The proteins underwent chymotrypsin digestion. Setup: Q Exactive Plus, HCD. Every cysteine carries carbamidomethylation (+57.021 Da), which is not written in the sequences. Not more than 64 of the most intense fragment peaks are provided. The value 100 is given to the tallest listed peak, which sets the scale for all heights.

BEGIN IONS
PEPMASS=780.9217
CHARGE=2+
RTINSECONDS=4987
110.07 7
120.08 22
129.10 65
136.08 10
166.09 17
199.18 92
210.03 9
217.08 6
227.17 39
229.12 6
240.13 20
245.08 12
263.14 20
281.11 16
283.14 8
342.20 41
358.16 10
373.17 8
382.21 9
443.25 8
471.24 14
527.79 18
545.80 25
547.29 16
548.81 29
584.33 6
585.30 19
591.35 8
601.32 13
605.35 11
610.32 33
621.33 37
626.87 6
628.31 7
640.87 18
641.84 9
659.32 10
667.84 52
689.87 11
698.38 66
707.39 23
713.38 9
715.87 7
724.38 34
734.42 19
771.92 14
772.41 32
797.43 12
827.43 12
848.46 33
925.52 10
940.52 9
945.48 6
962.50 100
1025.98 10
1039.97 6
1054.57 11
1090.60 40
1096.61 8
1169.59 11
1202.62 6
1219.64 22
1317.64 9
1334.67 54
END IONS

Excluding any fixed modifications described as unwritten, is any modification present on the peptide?
None.

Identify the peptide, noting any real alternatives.
LLDEKNNIRIADF
Est. probability: 99%
Competing matches: none

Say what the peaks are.
y1: 166.09
y2: 281.11
y5: 621.33
y6: 734.42
y7: 848.46
y8: 962.50
y9: 1090.60
y9^2+: 545.80
y10: 1219.64
y10^2+: 610.32
y11: 1334.67
y11^2+: 667.84
y12^2+: 724.38
b2: 227.17
b3: 342.20
b4: 471.24
b6: 713.38
b7: 827.43
b8: 940.52
b9: 1096.61
b9^2+: 548.81
b10^2+: 605.35
b11^2+: 640.87
b12^2+: 698.38
y8-NH3: 945.48
y10-NH3: 1202.62
y10-H2O^2+: 601.32
y11-NH3: 1317.64
y11-NH3^2+: 659.32
y12-NH3^2+: 715.87
b12-NH3^2+: 689.87
a2: 199.18
a4: 443.25
precursor-H2O^2+: 771.92
precursor-NH3^2+: 772.41
internal DE-CO: 217.08
internal LD: 229.12
internal DE: 245.08
internal LDE: 358.16
internal DEK: 373.17
imm F: 120.08

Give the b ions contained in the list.
b2, b3, b4, b6, b7, b8, b9, b10, b11 and b12.